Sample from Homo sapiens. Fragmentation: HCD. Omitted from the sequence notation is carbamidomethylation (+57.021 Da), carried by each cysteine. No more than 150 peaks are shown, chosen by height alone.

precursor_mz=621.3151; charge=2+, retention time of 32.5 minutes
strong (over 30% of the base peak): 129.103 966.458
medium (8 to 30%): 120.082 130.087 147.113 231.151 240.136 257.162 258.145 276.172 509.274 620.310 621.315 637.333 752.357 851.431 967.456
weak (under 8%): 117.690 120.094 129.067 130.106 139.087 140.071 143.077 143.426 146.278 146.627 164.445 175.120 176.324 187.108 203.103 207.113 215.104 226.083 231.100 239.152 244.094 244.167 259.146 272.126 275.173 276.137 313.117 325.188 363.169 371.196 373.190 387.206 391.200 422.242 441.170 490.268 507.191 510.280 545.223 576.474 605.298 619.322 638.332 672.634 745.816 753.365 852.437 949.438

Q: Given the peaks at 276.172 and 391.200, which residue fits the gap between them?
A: Observed difference: 115.028. Matching residue: aspartate (D). Residue mass: 115.027.

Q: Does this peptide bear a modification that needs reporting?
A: Negative.

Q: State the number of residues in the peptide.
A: It has 10 residues.

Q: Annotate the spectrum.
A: y1 147.113, y2 275.173, y3 422.242, y4 509.274, y5 637.333, y6 752.357, y7 851.431, y8 966.458, b2 276.172, b3 391.200, b4 490.268, b5 605.298, y1-H2O 129.103, y1-NH3 130.087, y2-H2O 257.162, y2-NH3 258.145, y5-H2O 619.322, b3-H2O 373.190, b8-H2O 949.438, precursor^2 621.315, int(DV-CO) 187.108, int(DV) 215.104, int(DQ) 244.094, int(FQ) 276.137, int(QSF) 363.169, F immonium 120.082, y1-H2O iso1 130.106, y2-NH3 iso1 259.146, y4 iso1 510.280, y5 iso1 638.332, y6 iso1 753.365, y7 iso1 852.437, y8 iso1 967.456

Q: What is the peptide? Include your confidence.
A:
* FKDVDQSFQK	99%

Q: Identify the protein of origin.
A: Guanylate-binding protein 5 (GBP5, Q96PP8), residues 371 to 380.

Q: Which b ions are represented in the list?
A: b2, b3, b4 and b5.